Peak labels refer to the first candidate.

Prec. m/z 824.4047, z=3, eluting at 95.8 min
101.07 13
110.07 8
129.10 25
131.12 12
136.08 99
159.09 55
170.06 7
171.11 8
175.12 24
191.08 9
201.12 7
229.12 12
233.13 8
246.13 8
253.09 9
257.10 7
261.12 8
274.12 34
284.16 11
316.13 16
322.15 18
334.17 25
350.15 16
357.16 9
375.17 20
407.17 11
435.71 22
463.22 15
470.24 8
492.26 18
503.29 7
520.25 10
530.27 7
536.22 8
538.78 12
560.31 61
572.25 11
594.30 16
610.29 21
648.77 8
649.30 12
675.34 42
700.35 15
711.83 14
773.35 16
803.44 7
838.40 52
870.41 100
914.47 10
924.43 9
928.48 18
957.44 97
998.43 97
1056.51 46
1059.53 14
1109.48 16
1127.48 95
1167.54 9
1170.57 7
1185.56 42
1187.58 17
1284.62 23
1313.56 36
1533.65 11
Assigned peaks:
175.12 y1
463.22 y4
610.29 y5
773.35 y6
870.41 y7
435.71 y7++
957.44 y8
1056.51 y9
1185.56 y10
1284.62 y11
274.12 b2
375.17 b3
928.48 b8
1059.53 b9
530.27 b9++
1187.58 b10
594.30 b10++
520.25 y9-NH3++
1167.54 y10-H2O
357.16 b3-H2O
470.24 b4-H2O
1170.57 b10-NH3
246.13 a2
201.12 internal VE-CO
229.12 internal VE
233.13 internal PY-CO
261.12 internal PY
284.16 internal VSP
101.07 Q immonium
136.08 Y immonium
Suggested sequence: IC(cam)TIK(me)PSNMQVEVSPYFSNSR
Chance of being right: 85%
Lower-ranked matches: none
Calculated monoisotopic mass: 2470.1985 Da; Precursor error: -2.5 ppm; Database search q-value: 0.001; Observed mass: 2470.192 Da

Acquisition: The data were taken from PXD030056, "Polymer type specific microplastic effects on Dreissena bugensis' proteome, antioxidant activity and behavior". Organism: Dreissena rostriformis bugensis. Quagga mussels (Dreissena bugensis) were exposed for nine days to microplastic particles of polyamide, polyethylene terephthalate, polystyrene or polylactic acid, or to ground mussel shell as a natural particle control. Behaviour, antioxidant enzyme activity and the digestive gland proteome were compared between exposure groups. Experimental condition: material: digestive gland. Cleaved with trypsin. The data come from Q Exactive HF-X.